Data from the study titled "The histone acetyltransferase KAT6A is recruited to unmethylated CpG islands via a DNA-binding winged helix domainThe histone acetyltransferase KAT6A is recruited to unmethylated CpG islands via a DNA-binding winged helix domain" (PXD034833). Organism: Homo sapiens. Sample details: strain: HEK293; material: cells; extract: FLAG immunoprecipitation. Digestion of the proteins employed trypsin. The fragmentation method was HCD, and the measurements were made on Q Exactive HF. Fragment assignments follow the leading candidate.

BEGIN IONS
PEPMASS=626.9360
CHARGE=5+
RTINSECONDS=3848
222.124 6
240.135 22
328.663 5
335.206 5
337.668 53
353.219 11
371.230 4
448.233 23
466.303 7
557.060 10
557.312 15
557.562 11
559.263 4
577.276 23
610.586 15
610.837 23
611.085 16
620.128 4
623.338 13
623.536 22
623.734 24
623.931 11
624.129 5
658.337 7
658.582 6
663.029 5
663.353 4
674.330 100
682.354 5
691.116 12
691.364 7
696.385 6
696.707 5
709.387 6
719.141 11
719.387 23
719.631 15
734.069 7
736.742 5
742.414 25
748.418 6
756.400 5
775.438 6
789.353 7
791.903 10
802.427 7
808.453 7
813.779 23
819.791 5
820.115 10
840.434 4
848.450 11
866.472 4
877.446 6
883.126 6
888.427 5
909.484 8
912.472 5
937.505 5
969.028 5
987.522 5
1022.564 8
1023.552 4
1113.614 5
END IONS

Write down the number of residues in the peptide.
Its length is 26 residues.

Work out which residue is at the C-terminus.
R = arginine.

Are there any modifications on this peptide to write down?
Yes, it bears carbamidomethylation on C24.

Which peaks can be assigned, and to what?
y3+ +C[Carbamidomethyl]LR (448.23) | y4+ +E (577.28) | y5+ +P (674.33) | y5++ (337.67) | y6+ +D (789.35) | y7+ +V (888.43) | y13++ (791.90) | y14++ +L (848.45) | y15++ +Q (912.47) | y16++ +L (969.03) | y19+++ +MAK (756.40) | y21+++ +DH (840.43) | y22+++ +Q (883.13) | b3+ +EKL (371.23) | b19+++ (748.42) | b21+++ +VD (819.79) | y4-H2O+ (559.26) | y5-H2O++ (328.66) | b2-H2O+ (240.14) | b3-H2O+ (353.22) | b4-H2O+ (466.30) | b6-H2O+ (709.39) | b19-NH3++ (1113.61) | prec-H2O^5 (623.34) | prec-NH3^5 (623.54) | prec-NH3^5 iso1 (623.73) | prec-NH3^5 iso2 (623.93) | prec-NH3^5 iso3 (624.13)

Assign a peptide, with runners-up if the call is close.
EKLIQDHMAKLQLNLRPVDVDPEC[Carbamidomethyl]LR
Confidence: very strong, 99%
Other candidates: none

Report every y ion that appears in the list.
y3, y4, y5, y6, y7, y13, y14, y15, y16, y19, y21 and y22.

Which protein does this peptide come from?
Histone acetyltransferase KAT6A (KAT6A, Q92794), residues 750 to 775.

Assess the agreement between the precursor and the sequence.
Error in ppm: +0.3 (calculated m/z 626.9358).

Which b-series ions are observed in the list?
b3, b19 and b21.